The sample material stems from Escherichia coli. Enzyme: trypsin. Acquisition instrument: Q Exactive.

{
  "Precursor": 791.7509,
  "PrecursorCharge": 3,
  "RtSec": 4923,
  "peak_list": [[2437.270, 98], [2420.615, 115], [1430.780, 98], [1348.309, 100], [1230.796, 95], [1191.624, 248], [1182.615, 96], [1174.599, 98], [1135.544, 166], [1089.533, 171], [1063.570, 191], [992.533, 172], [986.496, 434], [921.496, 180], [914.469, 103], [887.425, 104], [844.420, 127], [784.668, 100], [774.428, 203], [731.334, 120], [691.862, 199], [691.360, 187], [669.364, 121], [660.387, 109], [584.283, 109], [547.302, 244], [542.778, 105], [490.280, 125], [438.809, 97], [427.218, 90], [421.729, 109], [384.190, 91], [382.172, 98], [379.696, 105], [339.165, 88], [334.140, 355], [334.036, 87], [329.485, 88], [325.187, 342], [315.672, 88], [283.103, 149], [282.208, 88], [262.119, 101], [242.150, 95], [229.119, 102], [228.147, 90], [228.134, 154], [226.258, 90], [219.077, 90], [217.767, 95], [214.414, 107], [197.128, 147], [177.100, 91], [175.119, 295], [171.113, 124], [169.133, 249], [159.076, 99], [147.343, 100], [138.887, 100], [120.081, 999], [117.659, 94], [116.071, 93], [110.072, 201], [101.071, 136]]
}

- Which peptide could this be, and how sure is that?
  VPGTQFQLDPVQAAFNIGAMIR, firm, 99%

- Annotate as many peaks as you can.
  120.081 is immonium F, 986.496 is b9, 325.187 is internal PVQ, 175.119 is y1, 169.133 is a2, 1191.624 is y11, 547.302 is y5, 774.428 is y7, 1063.570 is y10, 921.496 is y8, 992.533 is y9, 197.128 is b2, 101.071 is immonium Q, 490.280 is y4, 660.387 is y6, 1174.599 is y11-17, 1182.615 is b11, 242.150 is internal IGA, 384.190 is internal PGTQ